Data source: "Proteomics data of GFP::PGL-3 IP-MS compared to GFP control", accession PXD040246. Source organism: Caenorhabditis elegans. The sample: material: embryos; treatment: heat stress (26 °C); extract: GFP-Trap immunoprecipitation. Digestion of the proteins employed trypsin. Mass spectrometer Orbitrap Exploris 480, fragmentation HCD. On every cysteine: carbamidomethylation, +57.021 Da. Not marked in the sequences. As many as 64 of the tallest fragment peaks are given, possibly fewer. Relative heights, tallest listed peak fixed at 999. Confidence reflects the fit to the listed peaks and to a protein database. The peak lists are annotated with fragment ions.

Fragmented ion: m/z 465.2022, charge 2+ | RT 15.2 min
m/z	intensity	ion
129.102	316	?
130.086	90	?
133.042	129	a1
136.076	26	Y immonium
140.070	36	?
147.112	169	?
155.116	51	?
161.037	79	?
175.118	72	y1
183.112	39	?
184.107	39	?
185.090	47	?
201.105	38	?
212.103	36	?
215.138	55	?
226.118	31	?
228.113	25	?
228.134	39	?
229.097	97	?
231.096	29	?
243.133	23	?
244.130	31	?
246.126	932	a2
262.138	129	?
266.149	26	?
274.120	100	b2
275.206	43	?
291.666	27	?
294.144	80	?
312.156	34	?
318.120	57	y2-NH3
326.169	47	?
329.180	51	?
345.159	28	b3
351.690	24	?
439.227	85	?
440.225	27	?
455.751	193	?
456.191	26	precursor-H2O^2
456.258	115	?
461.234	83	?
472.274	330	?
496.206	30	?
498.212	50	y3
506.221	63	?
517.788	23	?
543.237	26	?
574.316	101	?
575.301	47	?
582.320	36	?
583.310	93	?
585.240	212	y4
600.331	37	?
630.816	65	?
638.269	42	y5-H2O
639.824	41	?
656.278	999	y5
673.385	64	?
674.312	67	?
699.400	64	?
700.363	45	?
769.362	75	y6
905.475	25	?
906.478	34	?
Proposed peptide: CIASYCR
Confidence: near certain, 99%
Other contenders: n/a
Modifications: only the fixed ones; Theoretical neutral mass: 928.3895 Da; Precursor error: +0.4 ppm; Backbone bonds with an ion: 5 of 6; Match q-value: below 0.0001; Taxon: Caenorhabditis elegans; Neutral mass: 928.390 Da; Order not shown by the fragments: Y5-C6